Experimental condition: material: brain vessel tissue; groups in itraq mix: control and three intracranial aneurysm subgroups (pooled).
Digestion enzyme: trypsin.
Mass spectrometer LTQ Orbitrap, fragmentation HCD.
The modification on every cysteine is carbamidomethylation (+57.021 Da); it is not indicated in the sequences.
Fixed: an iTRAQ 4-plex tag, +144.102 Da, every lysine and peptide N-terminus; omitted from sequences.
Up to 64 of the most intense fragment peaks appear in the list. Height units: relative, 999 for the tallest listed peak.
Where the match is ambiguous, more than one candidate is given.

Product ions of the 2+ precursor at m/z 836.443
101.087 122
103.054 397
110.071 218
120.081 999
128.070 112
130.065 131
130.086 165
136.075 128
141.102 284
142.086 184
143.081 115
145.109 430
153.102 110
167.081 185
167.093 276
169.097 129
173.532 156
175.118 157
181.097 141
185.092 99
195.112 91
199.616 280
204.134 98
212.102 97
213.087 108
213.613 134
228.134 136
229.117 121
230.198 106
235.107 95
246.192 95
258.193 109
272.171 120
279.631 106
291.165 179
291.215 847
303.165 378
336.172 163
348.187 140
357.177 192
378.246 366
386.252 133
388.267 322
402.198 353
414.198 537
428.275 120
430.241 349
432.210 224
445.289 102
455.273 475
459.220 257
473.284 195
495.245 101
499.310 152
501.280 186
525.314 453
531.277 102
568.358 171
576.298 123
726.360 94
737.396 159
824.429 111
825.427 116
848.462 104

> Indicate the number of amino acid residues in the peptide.
12 residues long.

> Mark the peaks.
- 291.215: y1
- 378.246: y2
- 525.314: y3
- 737.396: y5
- 824.429: y6
- 258.193: b1
- 386.252: b2
- 473.284: b3
- 848.462: b6
- 455.273: b3-H2O
- 568.358: b4-H2O
- 230.198: a1
- 445.289: a3
- 120.081: imm. F
- 145.109: whole tag
- 825.427: y6+i

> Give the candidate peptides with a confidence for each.
LQSLFDSPDFSK
Probability correct: 0.99

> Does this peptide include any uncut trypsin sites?
There are none.

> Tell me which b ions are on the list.
b1, b2, b3 and b6.